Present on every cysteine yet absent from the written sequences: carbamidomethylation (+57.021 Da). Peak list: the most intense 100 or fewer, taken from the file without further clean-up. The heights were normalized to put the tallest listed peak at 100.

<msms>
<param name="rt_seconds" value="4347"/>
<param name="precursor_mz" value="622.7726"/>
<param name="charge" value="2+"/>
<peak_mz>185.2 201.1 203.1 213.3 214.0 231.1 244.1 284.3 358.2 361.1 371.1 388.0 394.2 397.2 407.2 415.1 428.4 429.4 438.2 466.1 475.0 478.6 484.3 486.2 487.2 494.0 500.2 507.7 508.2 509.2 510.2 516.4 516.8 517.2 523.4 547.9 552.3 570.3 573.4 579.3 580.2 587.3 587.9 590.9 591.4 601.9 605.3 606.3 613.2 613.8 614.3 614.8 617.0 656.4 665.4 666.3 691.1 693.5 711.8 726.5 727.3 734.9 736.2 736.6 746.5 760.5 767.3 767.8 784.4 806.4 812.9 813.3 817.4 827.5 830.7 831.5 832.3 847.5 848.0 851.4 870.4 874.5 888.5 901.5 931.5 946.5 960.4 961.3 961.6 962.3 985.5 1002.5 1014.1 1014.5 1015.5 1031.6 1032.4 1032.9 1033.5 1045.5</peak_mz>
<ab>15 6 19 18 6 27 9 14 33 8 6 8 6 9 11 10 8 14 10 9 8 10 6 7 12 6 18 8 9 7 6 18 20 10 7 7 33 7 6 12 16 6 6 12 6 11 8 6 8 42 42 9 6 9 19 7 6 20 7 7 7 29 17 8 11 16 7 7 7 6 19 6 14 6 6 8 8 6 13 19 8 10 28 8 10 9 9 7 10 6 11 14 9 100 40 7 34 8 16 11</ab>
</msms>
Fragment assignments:
203.1 a2
213.3 b2-H2O
231.1 b2
394.2 b3
438.2 y3
507.7 y8²⁺
552.3 y4
580.2 b5
613.8 precursor-H2O²⁺
665.4 y5
666.3 y5 isotope
693.5 b6
736.2 y6
851.4 y7
1014.5 y8
1015.5 y8 isotope
Sequence: MVYDALNMCK
Conf.: confident, 99%
PTMs: only the fixed ones
Elemental formula: C52H85N13O16S3
Calculated monoisotopic mass: 1243.5399 Da
Precursor error: -7.5 ppm
Explained intensity: 31%
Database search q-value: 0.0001
Source protein: V-type proton ATPase subunit a (AB1Y20_021583, A0AB34JLY0)
Location: 306-315
Neutral mass: 1243.531 Da
Order taken from the database: M1-V2, M8-K10

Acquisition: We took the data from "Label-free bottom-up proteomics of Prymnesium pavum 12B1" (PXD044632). The sample was sourced from Prymnesium parvum. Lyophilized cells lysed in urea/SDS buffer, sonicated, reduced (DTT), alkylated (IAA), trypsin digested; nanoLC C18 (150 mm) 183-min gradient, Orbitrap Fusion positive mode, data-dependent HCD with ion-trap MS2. Recorded for this sample: strain: 12B1; material: lyophilized cell pellet; extract: tryptic peptides (urea/SDS lysate). Digestion was done with trypsin. Note that the data were acquired on Orbitrap Fusion with CID fragmentation. Fragment m/z values are accurate only to about 0.5.